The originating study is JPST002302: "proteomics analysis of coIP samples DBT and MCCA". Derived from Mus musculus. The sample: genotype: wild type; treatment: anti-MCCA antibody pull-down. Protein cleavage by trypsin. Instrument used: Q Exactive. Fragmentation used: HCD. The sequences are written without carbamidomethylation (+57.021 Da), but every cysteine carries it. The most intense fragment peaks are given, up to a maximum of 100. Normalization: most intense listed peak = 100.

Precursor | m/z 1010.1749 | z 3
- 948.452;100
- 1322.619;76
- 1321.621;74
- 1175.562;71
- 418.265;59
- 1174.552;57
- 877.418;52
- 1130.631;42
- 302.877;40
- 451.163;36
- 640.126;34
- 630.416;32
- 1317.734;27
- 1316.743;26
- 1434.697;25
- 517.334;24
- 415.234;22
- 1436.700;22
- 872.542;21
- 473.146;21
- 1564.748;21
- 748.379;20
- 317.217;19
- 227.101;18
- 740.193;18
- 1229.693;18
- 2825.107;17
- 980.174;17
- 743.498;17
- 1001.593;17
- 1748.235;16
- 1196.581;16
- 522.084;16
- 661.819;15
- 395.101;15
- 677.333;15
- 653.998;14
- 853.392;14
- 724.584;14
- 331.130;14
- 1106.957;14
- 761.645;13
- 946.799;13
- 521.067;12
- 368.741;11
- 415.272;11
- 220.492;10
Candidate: Q(deam)FAPIHAEAPEFIEMSVEQ(deam)EILVTGIK - fair, 75%
Explained peaks: 227.101 internal PE, 317.217 y3+, 331.130 b3-NH3+, 418.265 y4+, 517.334 y5+, 630.416 y6+, 677.333 b6-H2O+, 743.498 y7+, 748.379 b7-H2O+, 872.542 y8+, 877.418 b8-H2O+, 948.452 b9-H2O+, 1001.593 y9+, 1130.631 y10+, 1174.552 b11-H2O+, 1175.562 b11-H2O+ iso1, 1229.693 y11+, 1316.743 y12+, 1321.621 b12-H2O+, 1322.619 b12-NH3+, 1434.697 b13-H2O+, 1564.748 b14-NH3+